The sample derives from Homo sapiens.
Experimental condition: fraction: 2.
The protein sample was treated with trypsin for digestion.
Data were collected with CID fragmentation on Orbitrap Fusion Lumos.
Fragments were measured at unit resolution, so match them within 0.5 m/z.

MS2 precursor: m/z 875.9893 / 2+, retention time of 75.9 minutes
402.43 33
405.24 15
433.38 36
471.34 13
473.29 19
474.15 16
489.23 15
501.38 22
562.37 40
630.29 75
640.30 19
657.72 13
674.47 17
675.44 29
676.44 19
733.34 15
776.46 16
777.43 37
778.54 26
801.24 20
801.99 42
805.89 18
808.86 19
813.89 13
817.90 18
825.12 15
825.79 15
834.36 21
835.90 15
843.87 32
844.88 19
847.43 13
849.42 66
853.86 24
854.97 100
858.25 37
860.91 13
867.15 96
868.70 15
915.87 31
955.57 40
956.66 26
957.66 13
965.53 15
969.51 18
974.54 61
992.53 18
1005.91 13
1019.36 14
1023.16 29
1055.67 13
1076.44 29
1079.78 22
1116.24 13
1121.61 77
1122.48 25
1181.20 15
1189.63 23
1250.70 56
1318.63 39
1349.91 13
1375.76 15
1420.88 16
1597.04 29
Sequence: [TMT6plex]-TAVEFGNQLEGK[TMT6plex] (confidence 0.99)
Modified residues: a TMT 6/10/11-plex tag on the N-terminus and a TMT 6/10/11-plex tag on K12
Calculated mass: 1749.9667 Da
Intensity explained: 43%
Backbone bonds with an ion: 10 of 11
Observed mass: 1749.964 Da
Order taken from the database: N7-Q8
Peak labels:
433.38,y2
562.37,y3
675.44,y4
974.54,y7
1121.61,y8
1250.70,y9
1420.88,y11
402.43,b2
501.38,b3
630.29,b4
777.43,b5
834.36,b6
1076.44,b8
1189.63,b9
1318.63,b10
1375.76,b11
473.29,a3
867.15,parent-18^2
1122.48,y8 isotope